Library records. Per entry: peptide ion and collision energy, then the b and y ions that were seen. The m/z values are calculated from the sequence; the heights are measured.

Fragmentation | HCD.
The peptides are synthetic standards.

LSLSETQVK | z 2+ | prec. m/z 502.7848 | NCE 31
147.113(40) y1
201.123(67) b2
246.181(5) y2
374.240(6) y3
402.727(7) y7++
446.243(5) y8++
475.287(17) y4
604.330(28) y5
691.362(100) y6
804.446(68) y7
891.478(63) y8

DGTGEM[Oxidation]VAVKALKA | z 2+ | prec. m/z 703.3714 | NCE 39
173.056(20) b2
218.150(100) y2
274.103(15) b3
331.125(10) b4
331.234(21) y3
350.739(2) y7++
402.271(22) y4
460.167(10) b5
473.791(2) y9++
530.366(38) y5
566.823(2) y11++
607.203(5) b6
617.347(3) y12++
629.434(17) y6
700.472(29) y7
706.271(3) b7
777.308(4) b8
799.540(12) y8
876.377(2) b9
946.575(5) y9
1075.509(3) b11
1132.639(3) y11

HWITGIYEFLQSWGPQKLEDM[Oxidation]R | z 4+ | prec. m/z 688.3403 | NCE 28
322.154(27) y2
436.227(18) b7++
500.748(23) b8++
516.761(15) y8++
545.271(37) y9++
574.282(12) b9++
595.299(26) b5
638.311(35) y10++
679.308(11) y5
681.827(69) y11++
708.383(100) b6
738.361(11) y18+++
738.370(11) b12++
745.856(98) y12++
802.398(74) y13++
871.446(29) b7
875.933(70) y14++
940.454(43) y15++
1000.489(64) b8
1021.986(13) y16++
1032.514(12) y8
1147.557(33) b9

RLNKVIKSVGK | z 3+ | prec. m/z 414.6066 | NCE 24
147.113(23) y1
204.134(14) y2
306.203(61) b5++
316.211(15) y6++
362.745(17) b6++
365.745(33) y7++
384.235(11) b3
390.235(33) y4
426.793(20) b7++
512.330(64) b4
518.330(35) y5
519.843(14) b9++
548.353(51) b10++
611.399(17) b5
631.414(100) y6
724.483(13) b6
730.482(17) y7

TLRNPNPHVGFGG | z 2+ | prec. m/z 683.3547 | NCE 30
280.129(9) y3
337.151(3) y4
348.693(9) b6++
371.240(6) b3
397.219(13) b7++
436.219(15) y5
465.749(100) b8++
485.283(7) b4
515.283(70) b9++
543.794(44) b10++
573.278(5) y6
617.328(30) b11++
632.831(3) y12++
645.839(12) b12++
670.331(19) y7
696.379(54) b6
881.426(5) y9
930.490(26) b8
995.469(4) y10

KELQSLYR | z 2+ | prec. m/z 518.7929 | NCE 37
175.119(24) y1
258.145(8) b2
333.682(1) y5++
338.182(8) y2
371.229(4) b3
390.224(1) y6++
451.266(7) y3
499.287(1) b4
538.298(40) y4
586.320(1) b5
666.357(43) y5
699.404(1) b6
779.441(100) y6
862.467(1) b7
908.484(84) y7

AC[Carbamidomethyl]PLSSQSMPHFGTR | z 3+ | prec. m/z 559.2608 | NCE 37
175.119(39) y1
232.075(31) b2
333.188(20) y3
357.688(9) y6++
480.257(22) y4
617.315(9) y5
714.368(100) y6
751.332(11) b14++
845.409(17) y7
932.441(42) y8
1060.499(9) y9
1147.531(17) y10
1234.563(30) y11

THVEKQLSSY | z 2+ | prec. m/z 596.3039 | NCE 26
182.081(13) y1
239.114(97) b2
269.113(26) y2
338.182(31) b3
356.145(12) y3
418.735(7) b7++
462.251(15) b8++
467.225(11) b4
469.229(3) y4
505.767(24) b9++
545.780(34) y9++
595.320(4) b5
597.288(5) y5
723.378(9) b6
725.383(10) y6
836.462(24) b7
854.425(38) y7
923.495(18) b8
953.494(100) y8
1010.527(5) b9